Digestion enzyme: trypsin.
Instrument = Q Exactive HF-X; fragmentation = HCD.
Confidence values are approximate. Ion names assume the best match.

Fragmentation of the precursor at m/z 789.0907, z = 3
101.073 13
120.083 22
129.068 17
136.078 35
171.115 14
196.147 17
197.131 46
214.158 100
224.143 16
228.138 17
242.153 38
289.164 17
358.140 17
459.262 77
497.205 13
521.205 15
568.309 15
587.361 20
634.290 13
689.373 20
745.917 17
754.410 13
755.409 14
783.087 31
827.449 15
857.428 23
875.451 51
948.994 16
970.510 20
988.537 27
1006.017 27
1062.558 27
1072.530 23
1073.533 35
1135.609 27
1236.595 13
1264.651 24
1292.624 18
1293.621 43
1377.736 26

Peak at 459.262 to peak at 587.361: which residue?
The peaks are 128.099 apart, matching lysine (K) with residue mass 128.095.

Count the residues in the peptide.
19 residues.

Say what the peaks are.
y4 (459.262) | y5 (587.361) | y7 (875.451) | y8 (988.537) | y9 (1135.609) | y9^2+ (568.309) | y10 (1264.651) | y11 (1377.736) | y11^2+ (689.373) | y12^2+ (745.917) | y13^2+ (827.449) | y15^2+ (948.994) | y16^2+ (1006.017) | y17^2+ (1062.558) | b2 (242.153) | b2-H2O (224.143) | b7-H2O (857.428) | b8-H2O (970.510) | a1 (101.073) | a2 (214.158) | prec-H2O^3+ (783.087) | internal-IN (228.138) | internal-NDQ (358.140) | internal-NDQY (521.205) | Imm-F (120.083) | Imm-Y (136.078)

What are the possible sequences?
QIINDQYILEFIC[Carbamidomethyl]QKPNTK 0.99